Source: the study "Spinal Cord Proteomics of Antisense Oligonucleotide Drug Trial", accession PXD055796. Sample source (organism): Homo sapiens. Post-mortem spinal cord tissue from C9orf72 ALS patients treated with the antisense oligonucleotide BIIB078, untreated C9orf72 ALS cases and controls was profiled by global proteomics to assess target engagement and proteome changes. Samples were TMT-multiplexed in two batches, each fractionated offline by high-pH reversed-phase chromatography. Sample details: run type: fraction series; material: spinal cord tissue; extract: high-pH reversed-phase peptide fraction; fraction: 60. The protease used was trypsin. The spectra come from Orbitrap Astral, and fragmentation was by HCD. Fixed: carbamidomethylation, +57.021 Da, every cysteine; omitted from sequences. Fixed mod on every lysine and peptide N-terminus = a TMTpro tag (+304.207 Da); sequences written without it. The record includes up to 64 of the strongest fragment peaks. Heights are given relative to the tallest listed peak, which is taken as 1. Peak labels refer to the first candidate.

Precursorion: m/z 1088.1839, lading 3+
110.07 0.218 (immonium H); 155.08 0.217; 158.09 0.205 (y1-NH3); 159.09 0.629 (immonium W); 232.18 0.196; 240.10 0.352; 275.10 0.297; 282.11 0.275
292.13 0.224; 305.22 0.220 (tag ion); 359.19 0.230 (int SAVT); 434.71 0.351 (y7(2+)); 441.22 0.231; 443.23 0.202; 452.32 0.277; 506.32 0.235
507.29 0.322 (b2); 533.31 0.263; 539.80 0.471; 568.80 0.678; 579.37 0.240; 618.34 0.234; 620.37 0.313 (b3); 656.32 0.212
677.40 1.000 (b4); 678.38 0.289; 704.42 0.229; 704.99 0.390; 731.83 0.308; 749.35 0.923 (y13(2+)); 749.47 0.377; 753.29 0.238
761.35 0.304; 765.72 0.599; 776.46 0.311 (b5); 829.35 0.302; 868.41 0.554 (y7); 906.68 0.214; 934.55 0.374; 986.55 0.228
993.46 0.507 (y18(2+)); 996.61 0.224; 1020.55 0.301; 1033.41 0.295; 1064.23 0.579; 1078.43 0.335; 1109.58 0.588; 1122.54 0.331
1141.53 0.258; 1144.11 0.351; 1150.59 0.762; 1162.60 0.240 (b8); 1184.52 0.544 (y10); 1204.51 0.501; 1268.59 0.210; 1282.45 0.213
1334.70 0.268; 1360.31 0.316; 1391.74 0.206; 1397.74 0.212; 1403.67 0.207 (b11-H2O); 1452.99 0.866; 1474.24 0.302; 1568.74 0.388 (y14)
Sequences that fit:
1. AMLGVQEEDGSWSAVTLSNDHNAQNER: high
Modified residues: only the fixed ones
Monoisotopic mass: 3261.5281 Da
Bonds covered: 10 of 26
Protein's organism: Homo sapiens
Neutral mass: 3261.530 Da
Stretches of unproven order: A1-M2, Q6-E8, G10-S13, V15-L17, S18-D20, H21-R27